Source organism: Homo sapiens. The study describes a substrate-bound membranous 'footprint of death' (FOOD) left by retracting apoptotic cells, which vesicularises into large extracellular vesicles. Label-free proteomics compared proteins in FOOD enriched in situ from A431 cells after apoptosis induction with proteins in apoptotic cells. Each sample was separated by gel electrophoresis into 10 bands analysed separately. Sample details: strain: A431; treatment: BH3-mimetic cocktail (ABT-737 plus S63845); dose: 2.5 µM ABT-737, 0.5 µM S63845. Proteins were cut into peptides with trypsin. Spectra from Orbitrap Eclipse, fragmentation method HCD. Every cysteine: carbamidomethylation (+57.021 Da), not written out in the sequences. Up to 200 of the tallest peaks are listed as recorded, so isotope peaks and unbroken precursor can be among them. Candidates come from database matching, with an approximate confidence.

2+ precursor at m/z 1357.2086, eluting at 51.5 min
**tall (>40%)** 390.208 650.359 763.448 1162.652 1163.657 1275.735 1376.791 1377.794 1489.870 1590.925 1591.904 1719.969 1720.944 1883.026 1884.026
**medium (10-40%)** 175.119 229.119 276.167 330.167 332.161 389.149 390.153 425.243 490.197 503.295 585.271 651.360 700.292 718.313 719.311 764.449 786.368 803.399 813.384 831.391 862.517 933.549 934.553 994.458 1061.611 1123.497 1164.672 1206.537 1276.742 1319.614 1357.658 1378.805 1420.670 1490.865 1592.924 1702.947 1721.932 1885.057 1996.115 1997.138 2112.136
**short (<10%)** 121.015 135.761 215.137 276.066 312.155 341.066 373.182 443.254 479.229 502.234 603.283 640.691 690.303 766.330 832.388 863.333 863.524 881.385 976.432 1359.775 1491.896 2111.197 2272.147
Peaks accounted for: 175.119 -> y1, 215.137 -> TL internal, 229.119 -> b2, 276.066 -> CD internal, 276.167 -> y2, 312.155 -> b3-H2O, 330.167 -> b3, 373.182 -> y3-NH3, 389.149 -> LCD internal, 390.153 -> LCD internal 13C, 390.208 -> y3, 425.243 -> b4-H2O, 443.254 -> b4, 490.197 -> DTLC internal, 502.234 -> LCDL internal, 503.295 -> y4, 585.271 -> b5-H2O, 603.283 -> b5, 650.359 -> y5, 651.360 -> y5 13C, 700.292 -> b6-H2O, 718.313 -> b6, 719.311 -> b6 13C, 763.448 -> y6, 764.449 -> y6 13C, 803.399 -> a7, 813.384 -> b7-H2O, 831.391 -> b7, 832.388 -> b7 13C, 862.517 -> y7, 863.524 -> y7 13C, 933.549 -> y8, 934.553 -> y8 13C, 994.458 -> b8, 1061.611 -> y9, 1123.497 -> b9, 1162.652 -> y10, 1163.657 -> y10 13C, 1206.537 -> b10-H2O, 1275.735 -> y11, 1276.742 -> y11 13C, 1319.614 -> b11-H2O, 1359.775 -> y12-NH3, 1376.791 -> y12, 1377.794 -> y12 13C, 1378.805 -> y12 13C2, 1420.670 -> b12-H2O, 1489.870 -> y13, 1490.865 -> y13 13C, 1590.925 -> y14, 1702.947 -> y15-NH3, 1719.969 -> y15, 1883.026 -> y16, 1884.026 -> y16 13C, 1996.115 -> y17
Best candidate: LDTLCDLYETLTITQAVIFINTR
How sure: 0.95
Next best: LDTLCDLYETLTITQAVIFLNTR (confidence 0.05)
Mass alone cannot separate the I and L versions.
Mass error: -0.7 ppm | Intensity explained: 82% | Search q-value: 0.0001 | Observed mass: 2712.403 Da